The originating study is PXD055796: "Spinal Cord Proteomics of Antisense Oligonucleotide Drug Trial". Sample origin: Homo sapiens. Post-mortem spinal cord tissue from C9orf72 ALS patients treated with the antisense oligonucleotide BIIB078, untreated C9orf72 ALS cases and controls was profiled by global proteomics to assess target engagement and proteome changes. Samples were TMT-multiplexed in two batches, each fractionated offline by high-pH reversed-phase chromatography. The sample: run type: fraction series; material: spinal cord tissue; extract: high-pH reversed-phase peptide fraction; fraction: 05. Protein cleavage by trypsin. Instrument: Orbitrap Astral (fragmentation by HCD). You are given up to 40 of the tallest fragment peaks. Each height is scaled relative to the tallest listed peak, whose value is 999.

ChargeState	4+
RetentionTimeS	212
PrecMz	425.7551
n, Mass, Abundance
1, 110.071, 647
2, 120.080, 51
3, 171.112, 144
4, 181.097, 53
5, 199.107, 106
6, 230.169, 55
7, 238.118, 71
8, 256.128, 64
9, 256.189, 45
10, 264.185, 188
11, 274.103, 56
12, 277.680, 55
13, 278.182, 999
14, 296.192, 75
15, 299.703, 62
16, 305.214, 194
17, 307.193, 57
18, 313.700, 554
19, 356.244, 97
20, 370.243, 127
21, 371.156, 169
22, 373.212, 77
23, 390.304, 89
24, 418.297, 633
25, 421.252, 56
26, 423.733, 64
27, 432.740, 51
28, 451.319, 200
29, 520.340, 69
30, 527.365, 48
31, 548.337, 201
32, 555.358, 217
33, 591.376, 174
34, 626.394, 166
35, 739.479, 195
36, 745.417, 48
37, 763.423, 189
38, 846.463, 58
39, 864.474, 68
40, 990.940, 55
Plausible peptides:
1. (+304.21)-IHALPTGDAS(-18.01)K(+304.21), 0.90
Mods: a TMTpro tag on the N-terminus, dehydration on S10 and a TMTpro tag on K11 | Theoretical neutral mass: 1698.9914 Da | Precursor neutral mass: 1698.991 Da
Ion assignments: 451.32 (y1), 520.34 (y2), 591.38 (y3), 296.19 (y3 2+), 763.42 (y5), 864.47 (y6), 432.74 (y6 2+), 418.30 (b1), 555.36 (b2), 278.18 (b2 2+), 626.39 (b3), 313.70 (b3 2+), 739.48 (b4), 370.24 (b4 2+), 745.42 (y5-H2O), 373.21 (y5-H2O 2+), 846.46 (y6-H2O), 423.73 (y6-H2O 2+), 390.30 (a1), 527.37 (a2), 421.25 (p-H2O 4+), 171.11 (internal PT-CO), 181.10 (internal PT-H2O), 199.11 (internal PT), 238.12 (internal PTG-H2O), 256.13 (internal PTG), 274.10 (internal TGD), 371.16 (internal PTGD), 110.07 (Imm-H), 305.21 (cleaved tag)